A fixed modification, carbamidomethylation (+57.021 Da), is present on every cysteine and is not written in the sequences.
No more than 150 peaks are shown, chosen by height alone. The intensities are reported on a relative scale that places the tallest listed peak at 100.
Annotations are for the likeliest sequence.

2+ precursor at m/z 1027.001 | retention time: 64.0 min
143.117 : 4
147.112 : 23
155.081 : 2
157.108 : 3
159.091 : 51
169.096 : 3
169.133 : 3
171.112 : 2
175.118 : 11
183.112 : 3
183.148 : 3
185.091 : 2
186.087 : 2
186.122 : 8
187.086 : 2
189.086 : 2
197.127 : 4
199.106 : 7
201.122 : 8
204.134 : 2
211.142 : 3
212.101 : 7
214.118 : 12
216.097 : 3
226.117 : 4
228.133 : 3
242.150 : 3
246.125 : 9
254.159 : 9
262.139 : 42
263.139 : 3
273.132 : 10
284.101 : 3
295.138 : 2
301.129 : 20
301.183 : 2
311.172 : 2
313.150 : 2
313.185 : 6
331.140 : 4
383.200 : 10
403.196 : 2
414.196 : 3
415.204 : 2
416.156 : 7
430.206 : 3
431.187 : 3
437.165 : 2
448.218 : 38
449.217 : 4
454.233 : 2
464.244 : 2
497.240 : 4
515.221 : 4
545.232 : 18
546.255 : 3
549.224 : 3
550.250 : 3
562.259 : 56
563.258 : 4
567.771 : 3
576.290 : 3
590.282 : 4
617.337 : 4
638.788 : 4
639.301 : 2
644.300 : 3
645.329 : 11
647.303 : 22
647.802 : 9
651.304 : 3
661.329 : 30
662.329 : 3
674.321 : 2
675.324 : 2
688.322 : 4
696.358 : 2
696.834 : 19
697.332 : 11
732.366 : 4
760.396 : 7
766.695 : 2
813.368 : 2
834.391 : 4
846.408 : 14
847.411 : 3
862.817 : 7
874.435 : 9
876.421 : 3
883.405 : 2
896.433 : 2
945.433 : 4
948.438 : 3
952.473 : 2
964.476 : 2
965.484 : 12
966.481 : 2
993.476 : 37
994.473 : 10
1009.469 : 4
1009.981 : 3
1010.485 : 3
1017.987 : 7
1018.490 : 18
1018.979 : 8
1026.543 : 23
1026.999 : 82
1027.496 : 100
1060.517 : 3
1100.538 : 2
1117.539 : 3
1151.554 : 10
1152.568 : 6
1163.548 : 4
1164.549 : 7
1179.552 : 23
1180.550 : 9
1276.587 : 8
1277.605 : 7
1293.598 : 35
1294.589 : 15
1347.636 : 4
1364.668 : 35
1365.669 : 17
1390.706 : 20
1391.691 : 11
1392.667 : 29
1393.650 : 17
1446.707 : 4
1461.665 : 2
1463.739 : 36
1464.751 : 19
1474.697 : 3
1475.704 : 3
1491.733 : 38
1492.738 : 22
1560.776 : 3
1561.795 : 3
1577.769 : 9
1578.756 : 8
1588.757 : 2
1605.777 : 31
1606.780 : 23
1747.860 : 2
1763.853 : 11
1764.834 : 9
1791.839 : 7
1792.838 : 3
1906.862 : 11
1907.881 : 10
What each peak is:
- 147.112: y1 +K
- 262.139: y2 +D
- 448.218: y3 +W
- 562.259: y4 +N
- 661.329: y5 +V
- 760.396: y6 +V
- 874.435: y7 +N
- 1060.517: y8 +W
- 254.159: b2 +RP
- 383.200: b3 +E
- 645.329: b5 +YV
- 732.366: b6 +S
- 846.408: b7 +N
- 993.476: b8 +F
- 497.240: b8^2
- 1179.552: b9 +W
- 590.282: b9^2
- 1293.598: b10 +N
- 647.303: b10^2
- 1392.667: b11 +V
- 696.834: b11^2
- 1491.733: b12 +V
- 1605.777: b13 +N
- 1791.839: b14 +W
- 896.433: b14^2
- 1906.862: b15 +D
- 430.206: y3-18
- 431.187: y3-17
- 545.232: y4-17
- 644.300: y5-17
- 638.788: b10-17^2
- 688.322: b11-17^2
- 1474.697: b12-17
- 1588.757: b13-17
- 945.433: b15-17^2
- 617.337: a5
- 965.484: a8
- 1151.554: a9
- 1364.668: a11
- 1463.739: a12
- 1763.853: a14
- 1017.987: precursor-18^2
- 1018.490: precursor-17^2
- 1026.999: precursor^2
- 186.122: int NV-28
- 214.118: int NV
- 263.139: int YV
- 273.132: int WN-28
- 301.129: int WN
- 313.185: int NVV
- 416.156: int NWD
- 515.221: int VNWD
- 159.091: imm(W)
- 449.217: y3 M+1
- 563.258: y4 M+1
- 647.802: b10^2 M+1
- 662.329: y5 M+1
- 697.332: b11^2 M+1
- 847.411: b7 M+1
- 966.481: a8 M+1
- 994.473: b8 M+1
- 1027.496: precursor^2 M+1
- 1180.550: b9 M+1
- 1365.669: a11 M+1
- 1464.751: a12 M+1
- 1475.704: b12-17 M+1
- 1492.738: b12 M+1
- 1606.780: b13 M+1
- 1792.838: b14 M+1
- 1907.881: b15 M+1
ID: RPEYVSNFWNVVNWDK
P(correct): 0.99
Modified residues: none
Monoisotopic mass: 2051.9854 Da
Share of listed intensity explained: 76%
Backbone bonds with an ion: 13 of 15
From protein: Superoxide dismutase (PTTT1_LOCUS13902, A0A8J9S3M0)
Measured neutral mass: 2051.987 Da
Residues the ladder does not order: R1-P2, Y4-V5

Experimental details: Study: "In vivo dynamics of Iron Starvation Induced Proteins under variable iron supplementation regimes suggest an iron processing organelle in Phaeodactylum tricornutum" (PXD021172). The sample was sourced from Phaeodactylum tricornutum. Conditions of this sample: material: cells. The digestion used trypsin. Analysis was carried out on Q Exactive Plus.